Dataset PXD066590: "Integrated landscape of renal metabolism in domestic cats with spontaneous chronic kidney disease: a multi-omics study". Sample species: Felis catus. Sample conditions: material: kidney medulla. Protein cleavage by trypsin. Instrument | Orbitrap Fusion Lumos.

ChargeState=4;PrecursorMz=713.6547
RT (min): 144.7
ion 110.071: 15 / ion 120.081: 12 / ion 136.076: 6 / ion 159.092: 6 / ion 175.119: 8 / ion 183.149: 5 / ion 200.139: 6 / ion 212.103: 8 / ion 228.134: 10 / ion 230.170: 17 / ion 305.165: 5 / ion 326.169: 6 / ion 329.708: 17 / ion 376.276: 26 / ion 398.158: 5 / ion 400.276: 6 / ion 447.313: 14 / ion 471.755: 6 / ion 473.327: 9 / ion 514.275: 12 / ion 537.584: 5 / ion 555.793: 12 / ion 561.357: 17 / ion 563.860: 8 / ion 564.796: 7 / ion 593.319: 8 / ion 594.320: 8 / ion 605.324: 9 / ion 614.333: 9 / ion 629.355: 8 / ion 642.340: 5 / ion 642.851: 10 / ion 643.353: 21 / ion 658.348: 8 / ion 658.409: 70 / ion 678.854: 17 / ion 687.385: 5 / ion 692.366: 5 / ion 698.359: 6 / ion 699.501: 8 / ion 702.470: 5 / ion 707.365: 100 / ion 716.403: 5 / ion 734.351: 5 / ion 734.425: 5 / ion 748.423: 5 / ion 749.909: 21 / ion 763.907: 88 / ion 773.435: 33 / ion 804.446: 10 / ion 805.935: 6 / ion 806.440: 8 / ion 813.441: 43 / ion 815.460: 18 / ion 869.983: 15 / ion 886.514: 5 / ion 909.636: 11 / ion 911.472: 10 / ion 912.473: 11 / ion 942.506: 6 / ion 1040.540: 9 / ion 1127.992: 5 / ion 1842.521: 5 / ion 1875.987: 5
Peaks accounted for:
376.276  y1
447.313  y2
561.357  y3
658.409  y4
329.708  y4 2+
773.435  y5
886.514  y6
815.460  b5
514.275  b7 2+
564.796  b8 2+
614.333  b9 2+
678.854  b10 2+
707.365  b11 2+
763.907  b12 2+
813.441  b13 2+
869.983  b14 2+
555.793  b8-H2O 2+
605.324  b9-H2O 2+
698.359  b11-H2O 2+
200.139  internal IN-CO
212.103  internal PN
228.134  internal IN
326.169  internal IDP
110.071  imm(H)
136.076  imm(Y)
230.170  tag ion
Best hit: [TMT6plex]-YALTHPDTVEGLVLINIDPNAK[TMT6plex]
Est. probability: 99%
Mods: a TMT 6/10/11-plex tag on the N-terminus and a TMT 6/10/11-plex tag on K22; Chemical formula: C124[13C]8H213N29[15N]2O38; Mass error: +0.0 ppm; Intensity explained: 66%; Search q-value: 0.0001; Source protein: NDRG family member 2 (NDRG2, A0ABI7Y0K3); Observed mass: 2850.590 Da